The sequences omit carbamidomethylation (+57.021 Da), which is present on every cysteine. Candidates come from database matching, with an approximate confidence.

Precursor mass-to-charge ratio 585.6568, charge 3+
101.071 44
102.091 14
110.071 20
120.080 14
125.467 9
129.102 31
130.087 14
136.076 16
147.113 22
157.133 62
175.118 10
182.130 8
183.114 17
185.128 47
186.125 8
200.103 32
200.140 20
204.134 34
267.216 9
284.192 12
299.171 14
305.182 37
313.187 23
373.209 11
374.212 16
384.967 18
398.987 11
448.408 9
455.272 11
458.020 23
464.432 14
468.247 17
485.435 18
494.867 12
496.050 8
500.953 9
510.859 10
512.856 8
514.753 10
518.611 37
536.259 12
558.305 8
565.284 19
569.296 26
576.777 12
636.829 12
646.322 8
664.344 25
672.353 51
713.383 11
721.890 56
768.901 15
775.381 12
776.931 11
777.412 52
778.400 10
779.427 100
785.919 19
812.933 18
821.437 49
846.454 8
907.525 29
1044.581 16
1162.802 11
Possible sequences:
1) IAQVANNHKPLTYTGK (0.99)
Modified residues: none
Chemical formula: C78H127N23O23
Precursor mass error: +0.6 ppm
Explained intensity: 63%
Bonds covered: 12 of 15
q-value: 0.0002
Protein match: Small ribosomal subunit protein bS1m (MRP51, Q02950)
Observed mass: 1753.949 Da
Residues whose order the peaks leave open: A5-N7, P10-L11
Explained peaks: 101.071 = imm(Q), 110.071 = imm(H), 129.102 = y1-H2O, 130.087 = y1-NH3, 136.076 = imm(Y), 147.113 = y1, 157.133 = a2, 185.128 = b2, 186.125 = y2-H2O, 200.103 = internal-AQ, 204.134 = y2, 299.171 = internal-AQV, 305.182 = y3, 313.187 = b3, 468.247 = y4, 569.296 = y5, 672.353 = y12 2+, 713.383 = y13-NH3 2+, 721.890 = y13 2+, 777.412 = y14-NH3 2+, 779.427 = y7, 785.919 = y14 2+, 812.933 = y15-NH3 2+, 821.437 = y15 2+, 907.525 = y8, 1044.581 = y9

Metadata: Organism of origin: Saccharomyces cerevisiae. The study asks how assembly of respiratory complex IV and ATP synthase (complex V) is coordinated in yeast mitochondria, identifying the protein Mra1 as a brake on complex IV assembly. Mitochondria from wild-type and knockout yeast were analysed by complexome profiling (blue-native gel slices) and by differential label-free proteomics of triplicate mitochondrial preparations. Sample details: material: mitochondria. The protease here was trypsin. The instrument was Orbitrap Exploris 480.